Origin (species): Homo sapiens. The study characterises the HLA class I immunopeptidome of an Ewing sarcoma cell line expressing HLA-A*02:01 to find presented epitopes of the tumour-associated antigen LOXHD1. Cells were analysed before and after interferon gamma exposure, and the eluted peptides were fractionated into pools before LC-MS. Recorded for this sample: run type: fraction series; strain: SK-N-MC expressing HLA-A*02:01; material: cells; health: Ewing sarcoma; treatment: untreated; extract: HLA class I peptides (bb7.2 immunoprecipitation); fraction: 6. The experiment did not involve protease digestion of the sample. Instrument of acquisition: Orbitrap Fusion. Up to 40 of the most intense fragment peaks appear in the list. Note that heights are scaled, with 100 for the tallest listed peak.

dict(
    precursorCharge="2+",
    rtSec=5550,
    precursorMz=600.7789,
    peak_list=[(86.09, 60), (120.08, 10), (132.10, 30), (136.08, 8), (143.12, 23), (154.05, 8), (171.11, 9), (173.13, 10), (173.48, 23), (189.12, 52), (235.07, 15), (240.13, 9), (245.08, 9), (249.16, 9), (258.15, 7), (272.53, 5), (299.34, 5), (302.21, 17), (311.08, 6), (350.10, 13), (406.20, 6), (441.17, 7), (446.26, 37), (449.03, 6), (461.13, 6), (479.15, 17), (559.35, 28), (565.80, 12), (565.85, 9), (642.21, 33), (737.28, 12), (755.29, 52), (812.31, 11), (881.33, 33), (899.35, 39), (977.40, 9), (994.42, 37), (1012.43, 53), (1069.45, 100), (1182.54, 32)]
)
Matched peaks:
y1 +L	132.10
y2 +G	189.12
y3 +L	302.21
y5 +GS	446.26
y6 +L	559.35
b2 +SM(ox)	235.07
b3 +D	350.10
b4 +E	479.15
b5 +Y	642.21
b6 +L	755.29
b7 +G	812.31
b8 +S	899.35
b9 +L	1012.43
b10 +G	1069.45
y2-H2O	171.11
b4-H2O	461.13
b6-H2O	737.28
b8-H2O	881.33
b9-H2O	994.42
internal-LGS-H2O	240.13
internal-DE	245.08
internal-LGS	258.15
Imm-L/I	86.09
Imm-Y	136.08
Rank 1: SM(ox)DEYLGSLGL, 99%
Modified residues: oxidation on M2
Chemical formula: C51H81N11O20S
Theoretical neutral mass: 1199.5380 Da
Share of listed intensity explained: 79%
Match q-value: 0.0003
Species: Homo sapiens
Observed mass: 1199.543 Da